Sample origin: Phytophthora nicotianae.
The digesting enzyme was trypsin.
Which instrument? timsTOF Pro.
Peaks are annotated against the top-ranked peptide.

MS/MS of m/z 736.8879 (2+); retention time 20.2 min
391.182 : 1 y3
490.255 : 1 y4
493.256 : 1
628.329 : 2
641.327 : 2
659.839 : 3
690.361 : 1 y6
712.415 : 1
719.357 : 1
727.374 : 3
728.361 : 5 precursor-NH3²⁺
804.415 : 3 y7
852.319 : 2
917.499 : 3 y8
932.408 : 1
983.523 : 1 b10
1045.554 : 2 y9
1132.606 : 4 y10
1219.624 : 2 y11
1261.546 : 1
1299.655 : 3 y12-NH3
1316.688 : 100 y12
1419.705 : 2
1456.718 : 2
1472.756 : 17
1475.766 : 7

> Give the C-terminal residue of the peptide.
K (lysine).

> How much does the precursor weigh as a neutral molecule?
1471.761 Da = 2 × (m/z − 1.00728).

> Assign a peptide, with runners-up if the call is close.
GVPSSQLNTVVEDK
Est. probability: 0.99
Could also be: -

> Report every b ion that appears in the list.
b10.

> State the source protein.
ABC transporter A family member 1 (AM587_10011142, A0A0W8CC09), residues 1669 to 1682 (other genes whose proteins hold it: 4).

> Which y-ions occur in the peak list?
y3, y4, y6, y7, y8, y9, y10, y11 and y12.

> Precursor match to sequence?
Error in ppm: +6.4 (calculated m/z 736.8832).